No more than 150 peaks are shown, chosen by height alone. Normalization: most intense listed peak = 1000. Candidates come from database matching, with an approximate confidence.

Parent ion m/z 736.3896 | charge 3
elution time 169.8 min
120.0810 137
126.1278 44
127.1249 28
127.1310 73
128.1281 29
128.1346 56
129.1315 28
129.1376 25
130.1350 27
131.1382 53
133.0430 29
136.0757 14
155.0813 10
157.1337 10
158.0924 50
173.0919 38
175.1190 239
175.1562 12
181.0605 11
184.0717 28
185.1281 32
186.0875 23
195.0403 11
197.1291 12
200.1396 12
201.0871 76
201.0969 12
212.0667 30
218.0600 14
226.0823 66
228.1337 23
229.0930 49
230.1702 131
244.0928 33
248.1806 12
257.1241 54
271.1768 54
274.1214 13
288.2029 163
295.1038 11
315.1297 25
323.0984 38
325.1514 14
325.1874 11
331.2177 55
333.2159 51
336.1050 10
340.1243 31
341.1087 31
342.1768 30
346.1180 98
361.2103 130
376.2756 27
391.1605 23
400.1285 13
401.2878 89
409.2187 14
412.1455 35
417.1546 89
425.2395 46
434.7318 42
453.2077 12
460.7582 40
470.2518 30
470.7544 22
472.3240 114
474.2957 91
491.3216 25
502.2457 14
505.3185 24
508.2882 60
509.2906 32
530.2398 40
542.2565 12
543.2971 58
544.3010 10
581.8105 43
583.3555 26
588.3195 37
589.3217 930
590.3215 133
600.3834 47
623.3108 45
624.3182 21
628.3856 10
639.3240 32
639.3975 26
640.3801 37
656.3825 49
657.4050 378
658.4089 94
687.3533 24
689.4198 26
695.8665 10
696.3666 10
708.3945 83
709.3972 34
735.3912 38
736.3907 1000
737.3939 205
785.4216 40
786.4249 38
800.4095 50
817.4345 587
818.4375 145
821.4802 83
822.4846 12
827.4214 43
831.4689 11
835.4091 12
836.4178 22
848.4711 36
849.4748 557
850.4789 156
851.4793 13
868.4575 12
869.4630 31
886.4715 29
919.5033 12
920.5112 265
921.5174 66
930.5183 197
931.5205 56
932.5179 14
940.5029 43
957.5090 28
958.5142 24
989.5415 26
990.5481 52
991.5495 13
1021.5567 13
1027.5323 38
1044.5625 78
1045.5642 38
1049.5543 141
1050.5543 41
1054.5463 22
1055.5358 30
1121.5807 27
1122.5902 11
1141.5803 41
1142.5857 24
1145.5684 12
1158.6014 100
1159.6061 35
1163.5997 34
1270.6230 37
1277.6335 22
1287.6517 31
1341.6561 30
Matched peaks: y1 +R (175.1190), y2 +L (288.2029), y3 +I (401.2878), y4 +A (472.3240), y5 +Q (600.3834), y6 +G (657.4050), y7 +C(cam) (817.4345), y7^2 (409.2187), y8 +L (930.5183), y9 +N (1044.5625), y10 +N (1158.6014), y11 +E (1287.6517), b1 +(tmt)-M (361.2103), b2 +L (474.2957), b3 +D (589.3217), b5 +FL (849.4748), b6 +A (920.5112), b7 +E (1049.5543), b8 +N (1163.5997), b9 +N (1277.6335), y1-17 (158.0924), y2-17 (271.1768), y5-17 (583.3555), y6-17 (640.3801), y7-17 (800.4095), y9-17 (1027.5323), y10-17 (1141.5803), y11-17 (1270.6230), y12-17 (1341.6561), b5-18 (831.4689), a1 (333.2159), a5 (821.4802), a7 (1021.5567), parent^3 (736.3907), internal LA-28 (157.1337), internal AE-28 (173.0919), internal LA (185.1281), internal GQ (186.0875), internal NL-28 (200.1396), internal AE (201.0871), internal NN-28 (201.0969), internal C(cam)G (218.0600), internal EN-18 (226.0823), internal NL (228.1337), internal NN (229.0930), internal EN (244.0928), internal GQA (257.1241), internal LC(cam) (274.1214), internal AEN (315.1297), internal NNL (342.1768), internal C(cam)GQ (346.1180), internal C(cam)GQA (417.1546), F immonium (120.0810), C(cam) immonium (133.0430), tag ion (230.1702), reporter (126.1278), reporter (127.1249), reporter (127.1310), reporter (128.1281), reporter (128.1346), reporter (129.1315), reporter (129.1376), reporter (130.1350), reporter (131.1382), b3 M+1 (590.3215), y6 M+1 (658.4089), y7 M+1 (818.4375), a5 M+1 (822.4846), b5 M+1 (850.4789), b5 M+2 (851.4793), b6 M+1 (921.5174), y8 M+1 (931.5205), y8 M+2 (932.5179), y9 M+1 (1045.5642), b7 M+1 (1050.5543), y10-17 M+1 (1142.5857), y10 M+1 (1159.6061)
Ranking:
#1 (tmt)-MLDFLAENNLC(cam)GQAILR, 0.99
Modifications: a TMT 6/10/11-plex tag on the N-terminus and carbamidomethylation on C11 | Elemental formula: C93[13C]4H160N25[15N]O28S2 | Cleavages seen: 15 of 16 | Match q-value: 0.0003 | Protein match: WASH complex subunit 5 (WASHC5, Q12768) | Protein positions: 1-17

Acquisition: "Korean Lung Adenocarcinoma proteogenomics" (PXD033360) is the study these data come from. Source organism: Homo sapiens. Sample details: material: lung tissue; clinical group: never-smoker lung adenocarcinoma without EGFR or ALK alteration; extract: tryptic peptides, high-pH reversed-phase fraction, global proteome; fraction: 10. Proteins were proteolysed with trypsin. Note that the data were acquired on Q Exactive with HCD fragmentation.